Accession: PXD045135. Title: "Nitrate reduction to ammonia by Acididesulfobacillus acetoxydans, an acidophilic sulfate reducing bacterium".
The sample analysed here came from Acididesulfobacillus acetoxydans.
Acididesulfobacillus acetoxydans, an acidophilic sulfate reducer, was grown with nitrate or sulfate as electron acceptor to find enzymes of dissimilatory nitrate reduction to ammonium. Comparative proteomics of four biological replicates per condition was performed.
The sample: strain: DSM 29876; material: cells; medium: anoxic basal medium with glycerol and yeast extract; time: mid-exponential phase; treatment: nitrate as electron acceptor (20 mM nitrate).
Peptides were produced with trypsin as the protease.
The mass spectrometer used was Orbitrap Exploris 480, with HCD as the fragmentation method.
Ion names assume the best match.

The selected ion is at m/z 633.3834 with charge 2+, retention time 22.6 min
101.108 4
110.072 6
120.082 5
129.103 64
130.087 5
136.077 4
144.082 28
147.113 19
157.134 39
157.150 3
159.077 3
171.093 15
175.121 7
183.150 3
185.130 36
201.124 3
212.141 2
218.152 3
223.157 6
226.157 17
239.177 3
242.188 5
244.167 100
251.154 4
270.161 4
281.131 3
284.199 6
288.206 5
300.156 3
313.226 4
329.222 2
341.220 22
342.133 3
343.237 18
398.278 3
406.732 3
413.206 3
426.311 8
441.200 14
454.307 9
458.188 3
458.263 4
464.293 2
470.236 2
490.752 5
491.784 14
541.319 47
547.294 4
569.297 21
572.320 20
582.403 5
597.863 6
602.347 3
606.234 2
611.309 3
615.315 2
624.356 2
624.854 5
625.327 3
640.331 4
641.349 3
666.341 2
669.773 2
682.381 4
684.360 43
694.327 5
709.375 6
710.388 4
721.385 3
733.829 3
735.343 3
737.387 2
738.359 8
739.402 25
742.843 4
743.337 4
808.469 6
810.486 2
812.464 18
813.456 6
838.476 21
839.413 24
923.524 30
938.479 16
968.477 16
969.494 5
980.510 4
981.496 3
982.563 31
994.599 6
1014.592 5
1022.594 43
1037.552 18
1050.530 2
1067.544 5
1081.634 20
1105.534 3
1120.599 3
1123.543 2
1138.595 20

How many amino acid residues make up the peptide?
Number of residues: 12.

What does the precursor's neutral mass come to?
The neutral mass is 1264.752 Da, from (m/z − 1.00728) × 2.

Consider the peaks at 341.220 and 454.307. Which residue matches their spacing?
The distance between the peaks is 113.087, which fits the residue mass of leucine or isoleucine (L/I), 113.084.

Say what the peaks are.
mz,ion
147.11,y1 +K
244.17,y2 +P
343.24,y3 +V
458.26,y4 +D
684.36,y6 +PE
812.46,y7 +K
406.73,y7²⁺
982.56,y9 +GL
491.78,y9²⁺
1081.63,y10 +V
541.32,y10²⁺
597.86,y11²⁺ +I
185.13,b2 +AI
284.20,b3 +V
341.22,b4 +G
454.31,b5 +L
582.40,b6 +K
923.52,b9 +PED
1022.59,b10 +V
129.10,y1-H2O
130.09,y1-NH3
226.16,y2-H2O
569.30,y5-H2O
157.13,a2
313.23,a4
426.31,a5
994.60,a10
242.19,LK internal
342.13,PED internal
398.28,VGLK internal
441.20,PEDV internal
101.11,imm(K)

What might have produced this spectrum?
AIVGLKPEDVPK
Est. probability: 99%

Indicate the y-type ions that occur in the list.
y1, y2, y3, y4, y6, y7, y9, y10 and y11.